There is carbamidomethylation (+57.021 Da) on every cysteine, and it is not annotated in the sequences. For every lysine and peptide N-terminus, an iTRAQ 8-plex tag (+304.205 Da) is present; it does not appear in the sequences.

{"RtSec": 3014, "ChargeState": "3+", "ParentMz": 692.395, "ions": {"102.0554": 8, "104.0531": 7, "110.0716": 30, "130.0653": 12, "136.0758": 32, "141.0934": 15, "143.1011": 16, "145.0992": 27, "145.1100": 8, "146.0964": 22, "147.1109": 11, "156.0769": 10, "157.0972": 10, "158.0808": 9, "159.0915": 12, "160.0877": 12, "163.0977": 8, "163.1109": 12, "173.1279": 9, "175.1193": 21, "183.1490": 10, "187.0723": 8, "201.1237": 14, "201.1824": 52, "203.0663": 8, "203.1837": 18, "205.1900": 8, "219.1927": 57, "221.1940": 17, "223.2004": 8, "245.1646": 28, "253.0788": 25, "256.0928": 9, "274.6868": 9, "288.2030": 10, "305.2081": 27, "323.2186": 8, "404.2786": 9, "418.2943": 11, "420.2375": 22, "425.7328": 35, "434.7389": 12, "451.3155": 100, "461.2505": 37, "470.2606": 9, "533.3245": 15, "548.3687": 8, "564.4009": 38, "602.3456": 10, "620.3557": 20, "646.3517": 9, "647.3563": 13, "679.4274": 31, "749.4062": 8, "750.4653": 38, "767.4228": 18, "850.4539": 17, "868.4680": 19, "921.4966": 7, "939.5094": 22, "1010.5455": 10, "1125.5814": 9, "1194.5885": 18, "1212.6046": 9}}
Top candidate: DLSFTAADSLADLK
Chance of being right: 90%
Modified residues: only the fixed ones
Calculated mass: 2074.1408 Da
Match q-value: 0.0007
Species: Penaeus vannamei
Marked peaks: b1 = 420.2375, y1 = 451.3155, b2 = 533.3245, y2 = 564.4009, b3-H2O = 602.3456, b3 = 620.3557, y10-NH3 2+ = 646.3517, y3 = 679.4274, b4-H2O = 749.4062, y4 = 750.4653, b4 = 767.4228, b5-H2O = 850.4539, b5 = 868.4680, b6-H2O = 921.4966, b6 = 939.5094, b7 = 1010.5455, b8 = 1125.5814, b9-H2O = 1194.5885, b9 = 1212.6046

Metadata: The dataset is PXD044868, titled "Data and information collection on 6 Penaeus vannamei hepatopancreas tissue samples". Material from Penaeus vannamei was analysed. Conditions of this sample: material: hepatopancreas; treatment: white spot syndrome virus infection; time: 12 h post infection. The proteins underwent trypsin digestion. The instrument in this experiment was Q Exactive HF.